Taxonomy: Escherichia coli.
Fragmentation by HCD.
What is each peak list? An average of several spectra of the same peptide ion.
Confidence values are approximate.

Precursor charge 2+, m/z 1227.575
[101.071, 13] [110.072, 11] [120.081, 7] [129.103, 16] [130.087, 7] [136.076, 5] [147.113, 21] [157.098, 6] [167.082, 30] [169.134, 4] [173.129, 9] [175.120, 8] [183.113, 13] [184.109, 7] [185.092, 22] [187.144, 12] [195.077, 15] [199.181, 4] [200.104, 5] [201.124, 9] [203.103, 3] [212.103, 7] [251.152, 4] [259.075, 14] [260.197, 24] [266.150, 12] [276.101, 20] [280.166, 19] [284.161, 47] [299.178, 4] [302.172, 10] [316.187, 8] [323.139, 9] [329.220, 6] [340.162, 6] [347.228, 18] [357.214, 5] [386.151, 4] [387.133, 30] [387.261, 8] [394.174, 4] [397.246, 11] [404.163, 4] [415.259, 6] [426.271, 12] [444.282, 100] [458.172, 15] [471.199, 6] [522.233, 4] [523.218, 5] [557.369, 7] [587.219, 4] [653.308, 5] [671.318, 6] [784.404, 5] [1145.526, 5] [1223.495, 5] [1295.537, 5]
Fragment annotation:
ion	m/z
y1 +K	147.113
y2 +L	260.197
y3 +S	347.228
y4 +P	444.282
y5 +I	557.369
b2 +QM[+15.9949]	276.101
b3 +Q	404.163
y1-H2O	129.103
y1-NH3	130.087
y3-H2O	329.220
y4-H2O	426.271
b2-CH4SO	212.103
b2-NH3	259.075
b3-CH4SO	340.162
b3-H2O	386.151
b3-NH3	387.133
b4-NH3	458.172
b5-NH3	587.219
b20-H2O(2+)	1145.526
a1	101.071
PS-CO internal	157.098
PS-H2O internal	167.082
SL-CO internal	173.129
SL-H2O internal	183.113
PS internal	185.092
QA internal	200.104
SL internal	201.124
HAFD internal	471.199
imm. H	110.072
imm. F	120.081
Sequence: QM[+15.9949]QAEC[+57.0215]TFTNHAFDSLIPSLK [high]
Elemental formula: C106H164N28O35S2
Cleavages seen: 7 of 20
Protein's organism: Escherichia coli
Residues the ladder does not order: Q1-M2, A4-L16